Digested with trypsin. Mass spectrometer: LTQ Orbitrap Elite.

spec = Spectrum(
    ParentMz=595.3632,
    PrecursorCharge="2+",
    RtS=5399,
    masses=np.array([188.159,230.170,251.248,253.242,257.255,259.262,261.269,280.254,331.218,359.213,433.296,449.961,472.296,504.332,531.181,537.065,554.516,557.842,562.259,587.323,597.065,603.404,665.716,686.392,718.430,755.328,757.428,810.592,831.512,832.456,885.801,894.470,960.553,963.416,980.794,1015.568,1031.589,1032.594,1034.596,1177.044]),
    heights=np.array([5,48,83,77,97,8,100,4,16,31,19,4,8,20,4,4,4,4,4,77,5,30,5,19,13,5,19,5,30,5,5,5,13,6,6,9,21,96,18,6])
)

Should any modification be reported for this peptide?
Modified: yes (a TMT 6/10/11-plex tag on the N-terminus and a TMT 6/10/11-plex tag on K7).

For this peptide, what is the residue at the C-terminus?
Lysine (K).

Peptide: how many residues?
7 amino acid residues.

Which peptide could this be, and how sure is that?
[TMT6plex]-EIDVAGK[TMT6plex] (99%)

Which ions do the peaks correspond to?
433.296 = y2; 504.332 = y3; 603.404 = y4; 718.430 = y5; 831.512 = y6; 359.213 = b1; 472.296 = b2; 587.323 = b3; 686.392 = b4; 757.428 = b5; 331.218 = a1; 230.170 = intact tag

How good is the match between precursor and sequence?
Calculated m/z: 595.3633; error: -0.1 ppm.

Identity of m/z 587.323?
The peak at m/z 587.323 comes from b3, that is, the first 3 residues (EID), charge 1+.

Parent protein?
40S ribosomal protein S7 (MGAL_10B002301, A0A8B6BRR2), residues 50 to 56.

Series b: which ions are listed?
b1, b2, b3, b4 and b5.